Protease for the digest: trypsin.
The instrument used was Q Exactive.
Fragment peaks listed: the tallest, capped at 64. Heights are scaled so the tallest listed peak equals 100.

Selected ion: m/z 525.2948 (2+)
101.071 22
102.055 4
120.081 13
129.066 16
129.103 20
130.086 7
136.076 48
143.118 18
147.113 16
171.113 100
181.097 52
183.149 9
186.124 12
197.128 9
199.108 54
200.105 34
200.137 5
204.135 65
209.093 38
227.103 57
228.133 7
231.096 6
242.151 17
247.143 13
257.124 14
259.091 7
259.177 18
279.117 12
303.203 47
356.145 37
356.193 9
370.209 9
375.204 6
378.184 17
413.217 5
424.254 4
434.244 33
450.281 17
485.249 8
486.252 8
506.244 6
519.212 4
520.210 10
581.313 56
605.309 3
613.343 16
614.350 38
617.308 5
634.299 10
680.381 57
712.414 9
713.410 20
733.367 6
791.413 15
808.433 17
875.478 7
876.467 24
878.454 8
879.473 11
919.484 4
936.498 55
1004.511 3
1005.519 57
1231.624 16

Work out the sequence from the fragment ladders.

The precursor appears at m/z 525.2948 with charge 2+; its neutral mass is 1048.575 Da.

y-ion series, C-terminus onward, starting at 19.018 (water plus a proton):
y1 147.113: +128.095 = K
y2 204.135: +57.022 = G
y3 303.203: +99.068 = V
y4 434.244: +131.041 = M
y5 581.313: +147.069 = F
y6 680.381: +99.068 = V
y7 808.433: +128.052 = Q
y8 879.473: +71.040 = A
y9 936.498: +57.025 = G
MH+ exceeds the last y ion by 113.08, corresponding to L/I

b series | from N-terminus | start H+ (1.007):
b2 171.113: +170.106 = perhaps A + V, or G + L/I (order unknown)
b3 242.151: +71.038 = A
b4 370.209: +128.058 = Q

The peptide matched here is LGAQVFMVGK; its mass is calculated as 1048.574 Da. The ladders do not distinguish L from I.

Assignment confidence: 0.99
Explained peaks:
- 147.113: y_1
- 204.135: y_2
- 303.203: y_3
- 434.244: y_4
- 581.313: y_5
- 680.381: y_6
- 808.433: y_7
- 879.473: y_8
- 936.498: y_9
- 171.113: b_2
- 242.151: b_3
- 370.209: b_4
- 129.103: y_1-18
- 130.086: y_1-17
- 186.124: y_2-18
- 791.413: y_7-17
- 143.118: a_2
- 129.066: internal-GA
- 200.105: internal-AQ
- 228.133: internal-QV
- 247.143: internal-VF
- 257.124: internal-GAQ
- 279.117: internal-FM
- 356.193: internal-GAQV
- 375.204: internal-QVF
- 378.184: internal-VFM
- 506.244: internal-QVFM
- 101.071: Q immonium
- 120.081: F immonium